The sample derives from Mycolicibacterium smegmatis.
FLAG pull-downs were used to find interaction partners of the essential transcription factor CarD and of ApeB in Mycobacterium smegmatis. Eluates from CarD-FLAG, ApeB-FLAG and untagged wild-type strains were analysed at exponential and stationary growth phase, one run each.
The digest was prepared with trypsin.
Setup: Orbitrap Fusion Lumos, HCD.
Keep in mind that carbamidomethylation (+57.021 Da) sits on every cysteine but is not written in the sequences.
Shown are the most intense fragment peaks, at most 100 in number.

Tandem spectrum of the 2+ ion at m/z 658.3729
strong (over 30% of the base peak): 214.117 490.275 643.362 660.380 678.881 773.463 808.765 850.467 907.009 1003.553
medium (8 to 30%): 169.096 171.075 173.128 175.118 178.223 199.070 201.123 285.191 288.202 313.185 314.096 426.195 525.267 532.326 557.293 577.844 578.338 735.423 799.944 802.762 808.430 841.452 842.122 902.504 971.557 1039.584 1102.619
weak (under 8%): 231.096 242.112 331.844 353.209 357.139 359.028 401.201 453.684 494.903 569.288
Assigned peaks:
m/z 169.096: PA internal
m/z 173.128: VT-CO internal
m/z 175.118: y1
m/z 201.123: VT internal
m/z 214.117: b3
m/z 231.096: TE internal
m/z 285.191: a4
m/z 313.185: b4
m/z 401.201: AVTE internal
m/z 490.275: y4
m/z 525.267: b6-H2O
m/z 660.380: y6
m/z 773.463: y7
m/z 902.504: y8
m/z 1003.553: y9
m/z 1102.619: y10
Likeliest peptide: AAAVTELGLPAFR
ID confidence: 0.99
Formula: C60H98N16O17; Observed mass: 1314.731 Da